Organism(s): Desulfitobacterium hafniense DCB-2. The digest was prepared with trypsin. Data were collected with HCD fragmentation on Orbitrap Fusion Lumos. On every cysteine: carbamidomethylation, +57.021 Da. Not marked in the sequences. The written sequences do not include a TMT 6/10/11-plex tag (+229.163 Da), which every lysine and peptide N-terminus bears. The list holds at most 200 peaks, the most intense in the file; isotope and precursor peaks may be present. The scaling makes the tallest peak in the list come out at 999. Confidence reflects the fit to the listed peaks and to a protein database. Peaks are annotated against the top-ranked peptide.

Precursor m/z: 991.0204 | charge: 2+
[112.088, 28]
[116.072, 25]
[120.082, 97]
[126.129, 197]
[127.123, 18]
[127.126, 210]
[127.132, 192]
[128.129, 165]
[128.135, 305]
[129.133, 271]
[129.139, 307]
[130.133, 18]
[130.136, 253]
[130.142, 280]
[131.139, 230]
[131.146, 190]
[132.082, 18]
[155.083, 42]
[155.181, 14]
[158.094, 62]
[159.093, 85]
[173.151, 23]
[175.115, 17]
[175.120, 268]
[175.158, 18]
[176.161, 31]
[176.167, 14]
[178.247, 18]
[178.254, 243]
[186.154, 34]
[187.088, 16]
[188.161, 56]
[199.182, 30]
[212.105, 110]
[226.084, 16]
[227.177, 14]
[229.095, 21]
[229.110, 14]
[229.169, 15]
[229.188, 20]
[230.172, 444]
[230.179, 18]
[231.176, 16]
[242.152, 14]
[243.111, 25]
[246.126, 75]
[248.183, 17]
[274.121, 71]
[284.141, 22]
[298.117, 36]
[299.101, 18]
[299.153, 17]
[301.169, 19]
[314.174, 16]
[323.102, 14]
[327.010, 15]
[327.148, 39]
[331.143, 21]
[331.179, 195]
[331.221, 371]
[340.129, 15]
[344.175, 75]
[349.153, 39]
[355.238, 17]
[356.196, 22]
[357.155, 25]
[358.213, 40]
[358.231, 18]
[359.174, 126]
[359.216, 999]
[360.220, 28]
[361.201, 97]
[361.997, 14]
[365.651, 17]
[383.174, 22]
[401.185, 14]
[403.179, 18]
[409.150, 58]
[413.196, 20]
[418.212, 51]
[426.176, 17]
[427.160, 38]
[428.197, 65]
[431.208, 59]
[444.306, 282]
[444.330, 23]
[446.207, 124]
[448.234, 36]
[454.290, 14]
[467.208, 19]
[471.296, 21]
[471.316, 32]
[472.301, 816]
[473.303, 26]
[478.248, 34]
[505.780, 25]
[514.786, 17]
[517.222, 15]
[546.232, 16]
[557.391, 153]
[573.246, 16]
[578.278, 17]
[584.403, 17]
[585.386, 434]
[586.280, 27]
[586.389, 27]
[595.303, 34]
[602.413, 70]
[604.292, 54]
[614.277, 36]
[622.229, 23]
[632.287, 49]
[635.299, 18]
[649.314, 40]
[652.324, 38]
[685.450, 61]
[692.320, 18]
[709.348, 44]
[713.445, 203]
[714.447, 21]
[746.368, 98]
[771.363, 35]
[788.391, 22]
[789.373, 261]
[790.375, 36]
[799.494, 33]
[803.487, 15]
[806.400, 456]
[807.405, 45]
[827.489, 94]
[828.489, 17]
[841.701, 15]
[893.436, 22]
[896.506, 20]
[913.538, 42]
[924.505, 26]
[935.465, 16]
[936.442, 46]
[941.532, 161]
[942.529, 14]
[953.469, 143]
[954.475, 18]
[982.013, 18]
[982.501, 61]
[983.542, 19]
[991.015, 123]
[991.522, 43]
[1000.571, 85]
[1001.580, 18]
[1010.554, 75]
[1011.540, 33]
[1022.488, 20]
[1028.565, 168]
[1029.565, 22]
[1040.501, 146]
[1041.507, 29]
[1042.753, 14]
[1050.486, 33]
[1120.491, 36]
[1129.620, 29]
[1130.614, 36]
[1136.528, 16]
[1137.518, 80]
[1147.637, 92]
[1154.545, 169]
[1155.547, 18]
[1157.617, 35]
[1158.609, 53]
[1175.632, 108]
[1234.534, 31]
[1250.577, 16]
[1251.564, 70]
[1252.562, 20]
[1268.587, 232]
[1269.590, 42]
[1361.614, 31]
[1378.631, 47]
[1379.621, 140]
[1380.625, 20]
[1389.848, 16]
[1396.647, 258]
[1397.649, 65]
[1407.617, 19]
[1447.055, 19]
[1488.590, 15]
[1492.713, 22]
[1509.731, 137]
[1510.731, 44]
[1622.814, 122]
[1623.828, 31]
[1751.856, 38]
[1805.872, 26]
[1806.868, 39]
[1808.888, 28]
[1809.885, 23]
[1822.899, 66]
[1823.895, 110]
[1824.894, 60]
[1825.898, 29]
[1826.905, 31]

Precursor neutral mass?
1980.026 Da = 2 × (m/z − 1.00728).

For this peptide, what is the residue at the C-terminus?
The residue is arginine (R).

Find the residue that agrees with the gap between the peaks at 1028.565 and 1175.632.
The gap equals 147.067 and corresponds to phenylalanine (F), which has a residue mass of 147.068.

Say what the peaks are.
y1 +R at 175.12, y2 +W at 361.20, y3 +S at 448.23, y4 +F at 595.30, y5 +G at 652.32, y6 +G at 709.35, y7 +P at 806.40, y8 +F at 953.47, y9 +S at 1040.50, y10 +N at 1154.55, y11 +N at 1268.59, y12 +Q at 1396.65, y13 +I at 1509.73, y14 +L at 1622.81, b1 +E at 359.22, b2 +L at 472.30, b3 +I at 585.39, b4 +Q at 713.45, b5 +N at 827.49, b6 +N at 941.53, b7 +S at 1028.57, b8 +F at 1175.63, y1-NH3 at 158.09, y2-NH3 at 344.18, y3-NH3 at 431.21, y4-NH3 at 578.28, y5-NH3 at 635.30, y6-NH3 at 692.32, y7-H2O at 788.39, y7-NH3 at 789.37, y8-H2O at 935.47, y8-NH3 at 936.44, y9-H2O at 1022.49, y10-H2O at 1136.53, y10-NH3 at 1137.52, y11-H2O at 1250.58, y11-NH3 at 1251.56, y12-H2O at 1378.63, y12-NH3 at 1379.62, y13-NH3 at 1492.71, y13-H2O²⁺ at 746.37, b2-H2O at 454.29, b6-NH3 at 924.51, b7-H2O at 1010.55, b7-NH3 at 1011.54, b8-H2O at 1157.62, b8-NH3 at 1158.61, a1 at 331.22, a2 at 444.31, a3 at 557.39, a4 at 685.45, a5 at 799.49, a6 at 913.54, a7 at 1000.57, a8 at 1147.64, p-H2O²⁺ at 982.01, p-NH3²⁺ at 982.50, p²⁺ at 991.02, int. PG at 155.08, int. LI-CO at 199.18, int. PGG at 212.11, int. LI at 227.18, int. NN at 229.10, int. IQ at 242.15, int. QN at 243.11, int. SW-CO at 246.13, int. SW at 274.12, int. NSF-H2O at 331.14, int. NSF at 349.15, int. LIQ at 355.24, int. IQN at 356.20, int. QNN at 357.16, int. FPGG at 359.17, int. NSFP at 446.21, int. PGGFSW at 632.29, immonium R-NH3 at 112.09, immonium F at 120.08, immonium W at 159.09, cleaved tag at 230.17, reporter at 126.13, reporter at 127.12, reporter at 127.13, reporter at 127.13, reporter at 128.13, reporter at 128.14, reporter at 129.13, reporter at 129.14, reporter at 130.13, reporter at 130.14, reporter at 130.14, reporter at 131.14, reporter at 131.15, cleaved tag+i at 231.18, b1+i at 360.22, b2+i at 473.30, b3+i at 586.39, b4+i at 714.45, y7-NH3+i at 790.38, y7+i at 807.41, b5+i at 828.49, b6+i at 942.53, y8+i at 954.48, p²⁺+i at 991.52, a7+i at 1001.58, b7+i at 1029.57, y9+i at 1041.51, y10+i at 1155.55, y11-NH3+i at 1252.56, y11+i at 1269.59, y12-NH3+i at 1380.63, y12+i at 1397.65, y13+i at 1510.73, y14+i at 1623.83

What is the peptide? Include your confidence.
ELIQNNSFPGGFSWR
Certainty: very high, 99%

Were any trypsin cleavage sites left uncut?
None.